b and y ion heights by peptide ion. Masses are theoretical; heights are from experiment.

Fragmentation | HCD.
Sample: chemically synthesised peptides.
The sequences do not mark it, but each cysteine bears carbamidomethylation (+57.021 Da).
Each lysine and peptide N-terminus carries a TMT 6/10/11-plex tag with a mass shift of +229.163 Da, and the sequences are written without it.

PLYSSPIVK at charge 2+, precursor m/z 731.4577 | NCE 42
327.22 9 b1
376.28 100 y1
440.31 89 b2
475.34 58 y2
588.43 7 y3
603.37 51 b3
685.48 73 y4
690.40 42 b4
772.51 22 y5
777.43 41 b5
859.55 22 y6
874.49 2 b6
987.57 14 b7
1022.61 12 y7
1086.64 7 b8
1135.69 3 y8

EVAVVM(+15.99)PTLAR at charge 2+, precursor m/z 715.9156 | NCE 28
175.12 69 y1
246.16 6 y2
359.21 100 b1
458.28 64 b2
529.32 58 b3
557.34 21 y5
628.39 64 b4
704.38 10 y6
727.46 62 b5
803.44 15 y7
874.49 26 b6
902.51 12 y8
973.55 16 y9
1072.62 21 y10

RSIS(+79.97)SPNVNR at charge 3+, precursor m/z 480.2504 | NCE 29
175.12 31 y1
193.64 4 b1²⁺
237.16 21 b2²⁺
289.16 8 y2
293.70 16 b3²⁺
300.17 25 y5²⁺
377.20 15 b4²⁺
388.23 10 y3
420.71 7 b5²⁺
469.24 4 b6²⁺
502.27 14 y4
526.26 10 b7²⁺
575.79 11 b8²⁺
599.33 100 y5
686.36 68 y6
853.36 3 y7